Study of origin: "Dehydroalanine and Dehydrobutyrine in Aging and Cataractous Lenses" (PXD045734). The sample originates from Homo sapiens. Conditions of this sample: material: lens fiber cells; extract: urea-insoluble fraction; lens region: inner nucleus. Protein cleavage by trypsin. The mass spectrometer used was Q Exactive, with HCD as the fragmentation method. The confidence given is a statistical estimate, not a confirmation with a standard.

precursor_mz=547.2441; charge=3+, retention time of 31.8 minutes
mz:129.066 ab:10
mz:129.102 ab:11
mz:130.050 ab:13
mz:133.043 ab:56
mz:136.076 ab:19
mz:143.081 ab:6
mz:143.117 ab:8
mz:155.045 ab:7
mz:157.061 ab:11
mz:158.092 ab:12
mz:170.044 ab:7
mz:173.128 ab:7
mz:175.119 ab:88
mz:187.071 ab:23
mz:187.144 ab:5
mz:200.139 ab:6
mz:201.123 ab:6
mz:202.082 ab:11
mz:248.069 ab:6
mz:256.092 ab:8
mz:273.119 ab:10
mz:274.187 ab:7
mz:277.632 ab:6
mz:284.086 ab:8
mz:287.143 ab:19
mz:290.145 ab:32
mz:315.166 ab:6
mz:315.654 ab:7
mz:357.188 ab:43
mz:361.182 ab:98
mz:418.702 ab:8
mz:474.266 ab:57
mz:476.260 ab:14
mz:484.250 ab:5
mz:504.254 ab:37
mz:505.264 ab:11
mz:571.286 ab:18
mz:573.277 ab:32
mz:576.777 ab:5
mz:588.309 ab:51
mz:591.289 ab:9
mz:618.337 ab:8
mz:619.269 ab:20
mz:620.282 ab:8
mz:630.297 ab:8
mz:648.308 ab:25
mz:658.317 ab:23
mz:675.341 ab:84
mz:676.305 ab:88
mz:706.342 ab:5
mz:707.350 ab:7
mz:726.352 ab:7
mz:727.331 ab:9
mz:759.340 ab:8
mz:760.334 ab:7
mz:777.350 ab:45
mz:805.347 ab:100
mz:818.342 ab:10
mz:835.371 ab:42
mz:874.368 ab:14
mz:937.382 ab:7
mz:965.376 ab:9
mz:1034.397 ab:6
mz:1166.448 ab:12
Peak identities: -
Shortlist: none found
Neutral mass: 1638.710 Da